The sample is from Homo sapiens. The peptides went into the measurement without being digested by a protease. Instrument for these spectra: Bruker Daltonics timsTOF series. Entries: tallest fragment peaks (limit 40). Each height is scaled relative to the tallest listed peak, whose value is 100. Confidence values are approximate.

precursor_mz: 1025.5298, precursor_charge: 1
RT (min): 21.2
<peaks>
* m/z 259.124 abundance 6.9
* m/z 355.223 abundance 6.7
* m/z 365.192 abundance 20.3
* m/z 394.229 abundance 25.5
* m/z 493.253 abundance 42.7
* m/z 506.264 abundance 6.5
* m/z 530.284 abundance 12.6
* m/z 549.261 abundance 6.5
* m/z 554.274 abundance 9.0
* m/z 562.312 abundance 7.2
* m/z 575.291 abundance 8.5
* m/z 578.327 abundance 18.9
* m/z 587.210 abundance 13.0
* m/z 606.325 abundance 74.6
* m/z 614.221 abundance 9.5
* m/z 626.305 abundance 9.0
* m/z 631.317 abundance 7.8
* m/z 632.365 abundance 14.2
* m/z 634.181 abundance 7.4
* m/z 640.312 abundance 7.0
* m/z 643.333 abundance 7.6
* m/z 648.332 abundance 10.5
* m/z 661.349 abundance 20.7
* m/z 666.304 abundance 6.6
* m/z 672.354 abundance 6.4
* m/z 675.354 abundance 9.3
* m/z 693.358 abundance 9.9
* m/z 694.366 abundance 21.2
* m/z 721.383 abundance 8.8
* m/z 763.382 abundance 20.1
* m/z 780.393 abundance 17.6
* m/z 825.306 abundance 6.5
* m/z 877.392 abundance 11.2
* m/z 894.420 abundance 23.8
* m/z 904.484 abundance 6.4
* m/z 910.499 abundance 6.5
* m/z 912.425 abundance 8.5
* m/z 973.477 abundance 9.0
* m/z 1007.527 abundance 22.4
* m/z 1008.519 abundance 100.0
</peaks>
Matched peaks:
y6+	661.349
b3+ +NHI	365.192
b4+ +Q	493.253
b5+ +L	606.325
b6+ +S	693.358
b7+ +S	780.393
b8+ +N	894.420
y6-H2O+	643.333
b6-H2O+	675.354
b7-NH3+	763.382
b8-NH3+	877.392
a5+	578.327
prec-H2O+	1007.527
prec-NH3+	1008.519
Best candidate: NHIQLSSNL
Conf.: 0.99
PTMs: none; Formula: C43H72N14O15; Mass error: -7.4 ppm; Explained intensity: 62%; Bond coverage: 6 of 8; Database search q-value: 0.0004; Protein: Eukaryotic translation initiation factor 4E (EIF4E, P06730); Location: 77-85; Precursor neutral mass: 1024.523 Da; Residues whose order the peaks leave open: N1-I3